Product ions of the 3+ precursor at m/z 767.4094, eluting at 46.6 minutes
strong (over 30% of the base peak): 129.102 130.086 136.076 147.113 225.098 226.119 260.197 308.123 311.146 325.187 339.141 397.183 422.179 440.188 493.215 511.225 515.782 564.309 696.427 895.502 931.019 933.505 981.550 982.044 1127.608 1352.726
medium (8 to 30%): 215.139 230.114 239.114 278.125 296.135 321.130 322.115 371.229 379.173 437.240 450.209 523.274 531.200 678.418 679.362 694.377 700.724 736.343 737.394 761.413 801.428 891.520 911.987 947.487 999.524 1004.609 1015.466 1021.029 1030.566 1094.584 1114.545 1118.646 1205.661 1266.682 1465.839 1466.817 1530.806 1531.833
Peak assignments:
129.10 → y1-H2O
130.09 → y1-NH3
147.11 → y1
225.10 → int SH
226.12 → int PQ
239.11 → int HT
260.20 → y2
311.15 → a3
321.13 → b3-H2O
325.19 → int PQV
339.14 → b3
371.23 → y3-H2O
397.18 → int SHTA
422.18 → b4-H2O
437.24 → int EPPL
440.19 → b4
493.22 → b5-H2O
511.23 → b5
678.42 → y6-H2O
696.43 → y6
736.34 → b7
761.41 → p-H2O 3+
895.50 → y15 2+
931.02 → y16 2+
947.49 → b17-H2O 2+
981.55 → y17 2+
982.04 → y17 2+ isotope
1205.66 → y10
1352.73 → y11
Possible sequences: {"(carb)-ASHTAPQVLFSHREPPLELK": "high"}
Formula: C103H162N30O30
Calculated mass: 2299.2073 Da
Matched intensity: 58%
Backbone bonds with an ion: 9 of 19
Protein's organism: Homo sapiens
Precursor neutral mass: 2299.206 Da
Residues the ladder does not order: A1-H3, P6-Q7, V8-L9, S11-E14, P15-E18

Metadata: Species sampled: Homo sapiens. Conditions of this sample: clinical group: histologically normal; time: adult; material: monocytes; extract: basic reversed-phase peptide fractionation; method: basic reversed-phase fractionation, LTQ Orbitrap Elite; fraction: 23. Digestion enzyme: trypsin. Fragmentation type: HCD.